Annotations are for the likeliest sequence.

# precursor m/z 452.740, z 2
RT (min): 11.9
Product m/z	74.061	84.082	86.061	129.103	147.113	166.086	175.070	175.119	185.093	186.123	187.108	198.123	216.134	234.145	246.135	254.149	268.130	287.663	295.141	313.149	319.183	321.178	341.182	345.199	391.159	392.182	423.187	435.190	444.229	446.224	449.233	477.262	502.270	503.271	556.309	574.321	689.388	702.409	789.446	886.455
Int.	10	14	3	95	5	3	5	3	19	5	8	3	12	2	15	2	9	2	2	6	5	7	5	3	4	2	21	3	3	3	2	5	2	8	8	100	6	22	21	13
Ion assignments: 147.11 y1 | 234.15 y2 | 321.18 y3 | 477.26 y5 | 574.32 y6 | 287.66 y6^2 | 702.41 y7 | 789.45 y8 | 129.10 y1-H2O | 216.13 y2-H2O | 556.31 y6-H2O | 313.15 b3-H2O | 175.07 a2 | 444.23 precursor-NH3^2 | 187.11 VS internal | 254.15 PGV internal | 341.18 PGVS internal | 84.08 imm. K-NH3
Best candidate: DSKPGVSSK
Certainty: near certain
Not ruled out: none in contention
Calculated monoisotopic mass: 903.4662 Da
Share of listed intensity explained: 69%
Backbone bonds with an ion: 7 of 8
Measured neutral mass: 903.465 Da
Order taken from the database: G5-V6

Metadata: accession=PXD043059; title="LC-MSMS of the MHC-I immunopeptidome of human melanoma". This one is from Homo sapiens. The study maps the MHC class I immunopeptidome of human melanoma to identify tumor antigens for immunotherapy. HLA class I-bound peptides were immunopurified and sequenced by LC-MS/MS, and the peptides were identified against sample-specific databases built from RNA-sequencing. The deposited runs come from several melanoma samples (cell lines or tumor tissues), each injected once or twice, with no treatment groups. Conditions of this sample: extract: MHC class I immunoprecipitated peptides. A protease was not used on the sample before the peptides were measured. Acquisition instrument: orbitrap.